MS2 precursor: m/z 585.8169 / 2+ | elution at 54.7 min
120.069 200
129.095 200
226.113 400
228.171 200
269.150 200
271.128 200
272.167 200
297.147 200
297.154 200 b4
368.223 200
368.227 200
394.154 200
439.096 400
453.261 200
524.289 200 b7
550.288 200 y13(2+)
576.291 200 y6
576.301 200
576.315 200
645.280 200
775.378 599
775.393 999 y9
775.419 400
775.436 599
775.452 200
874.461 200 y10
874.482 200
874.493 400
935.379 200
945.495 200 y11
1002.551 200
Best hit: APGAVGAAAAAMGR
Assignment confidence: very likely, 90%
Next best: -
Elemental formula: C48H83N17O15S
Calculated monoisotopic mass: 1169.5975 Da
Matched intensity: 26%
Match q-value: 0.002
Taxon: Chlamydomonas reinhardtii
Neutral mass: 1169.619 Da
Order not fixed by the main ion series: P2-G3, G6-A7, A9-R14

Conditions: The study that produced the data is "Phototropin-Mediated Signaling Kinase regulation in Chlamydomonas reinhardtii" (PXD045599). The sample is from Chlamydomonas reinhardtii. Phosphoproteomics of Chlamydomonas reinhardtii wild type and phototropin mutant cells to find kinases in the phototropin signaling pathway. Cells were dark acclimated and then exposed to blue light. The proteins had been digested by trypsin. Acquisition was done on TripleTOF 5600.